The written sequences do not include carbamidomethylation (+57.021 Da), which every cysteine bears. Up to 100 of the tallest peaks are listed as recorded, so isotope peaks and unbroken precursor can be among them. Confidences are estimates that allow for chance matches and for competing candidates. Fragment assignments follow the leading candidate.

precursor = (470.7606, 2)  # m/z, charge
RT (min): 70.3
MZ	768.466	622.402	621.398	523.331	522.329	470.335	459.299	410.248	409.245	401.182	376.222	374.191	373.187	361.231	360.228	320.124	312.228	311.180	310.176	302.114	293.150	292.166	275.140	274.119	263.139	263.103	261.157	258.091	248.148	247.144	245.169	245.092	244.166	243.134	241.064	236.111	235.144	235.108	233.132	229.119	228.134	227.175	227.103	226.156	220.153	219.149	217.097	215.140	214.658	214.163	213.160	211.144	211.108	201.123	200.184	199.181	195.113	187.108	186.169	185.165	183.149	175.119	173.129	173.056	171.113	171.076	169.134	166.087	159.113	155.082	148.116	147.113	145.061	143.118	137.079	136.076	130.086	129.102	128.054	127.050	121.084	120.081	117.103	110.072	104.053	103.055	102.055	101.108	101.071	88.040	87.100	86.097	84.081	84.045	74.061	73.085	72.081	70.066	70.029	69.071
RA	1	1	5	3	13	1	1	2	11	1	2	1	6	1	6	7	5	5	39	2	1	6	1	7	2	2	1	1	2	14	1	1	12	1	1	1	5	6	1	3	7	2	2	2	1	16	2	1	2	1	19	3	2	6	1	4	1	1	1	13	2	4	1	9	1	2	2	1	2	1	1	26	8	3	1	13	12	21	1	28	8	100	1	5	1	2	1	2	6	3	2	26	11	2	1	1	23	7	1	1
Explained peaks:
147.11 → y1 +K
310.18 → y2 +Y
409.25 → y3 +V
522.33 → y4 +I
621.40 → y5 +V
768.47 → y6 +F
173.06 → b2 +GD
320.12 → b3 +F
129.10 → y1-18
130.09 → y1-17
292.17 → y2-18
293.15 → y2-17
376.22 → y6-17^2
302.11 → b3-18
401.18 → b4-18
145.06 → a2
185.17 → internal VI-28
213.16 → internal VI
219.15 → internal FV-28
235.11 → internal DF-28
235.14 → internal VY-28
247.14 → internal FV
263.10 → internal DF
263.14 → internal VY
312.23 → internal VIV
360.23 → internal FVI
459.30 → internal FVIV
72.08 → Imm-V
84.08 → Imm-K-17
86.10 → Imm-L/I
88.04 → Imm-D
101.11 → Imm-K
120.08 → Imm-F
136.08 → Imm-Y
73.09 → Imm-V M+1
87.10 → Imm-L/I M+1
121.08 → Imm-F M+1
137.08 → Imm-Y M+1
148.12 → y1 M+1
186.17 → internal VI-28 M+1
214.16 → internal VI M+1
220.15 → internal FV-28 M+1
236.11 → internal DF-28 M+1
248.15 → internal FV M+1
311.18 → y2 M+1
361.23 → internal FVI M+1
410.25 → y3 M+1
523.33 → y4 M+1
622.40 → y5 M+1
Likeliest peptide: GDFVIVYK, confident
PTMs: none
Formula: C46H69N9O12
Monoisotopic mass: 939.5066 Da
Error: +0.1 ppm
Share of listed intensity explained: 75%
Backbone bonds with an ion: 6 of 7
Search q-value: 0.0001
Precursor neutral mass: 939.507 Da

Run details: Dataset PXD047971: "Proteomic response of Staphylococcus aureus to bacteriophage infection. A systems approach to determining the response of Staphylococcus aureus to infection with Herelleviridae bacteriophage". Species: Staphylococcus aureus. The sample: strain: SA191REV (sequence type 239); material: cells; medium: LB. The peptides result from digestion with trypsin. These spectra were measured on Q Exactive HF.